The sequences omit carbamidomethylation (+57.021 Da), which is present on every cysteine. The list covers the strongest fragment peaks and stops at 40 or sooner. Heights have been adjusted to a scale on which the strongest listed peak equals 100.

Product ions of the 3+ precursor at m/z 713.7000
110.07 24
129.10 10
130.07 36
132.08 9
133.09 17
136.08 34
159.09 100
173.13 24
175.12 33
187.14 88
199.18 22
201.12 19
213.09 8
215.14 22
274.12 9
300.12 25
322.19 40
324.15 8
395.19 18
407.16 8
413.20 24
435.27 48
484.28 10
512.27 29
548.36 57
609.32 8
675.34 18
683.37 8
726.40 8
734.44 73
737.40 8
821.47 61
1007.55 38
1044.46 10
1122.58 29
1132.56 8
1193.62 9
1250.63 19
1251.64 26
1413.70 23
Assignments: 136.08 immonium Y, 159.09 immonium W, 173.13 int(SL-CO), 175.12 y1, 187.14 a2, 201.12 int(SL), 213.09 int(PD), 215.14 b2, 274.12 int(WS), 300.12 int(PDS), 322.19 y2, 407.16 int(YGAD), 413.20 int(LPDS), 435.27 y3, 512.27 int(PDSLV), 548.36 y4, 609.32 b6-H2O, 675.34 int(PDSLVY), 726.40 b7, 734.44 y5, 821.47 y6, 1007.55 y7, 1122.58 y8, 1132.56 b11, 1193.62 y9, 1250.63 y10, 1413.70 y11
Rank 1: TLPDSLVYGADWSWLLFR
Reliability: 99%
Mods: none
Chemical formula: C103H147N23O27
Theoretical neutral mass: 2138.0837 Da
Intensity explained: 81%
Protein match: Diphthine methyltransferase (DPH7, Q9BTV6)
Location: 329-346
Taxon: Homo sapiens

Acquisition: The sample derives from Homo sapiens. Method used for fragmentation: HCD.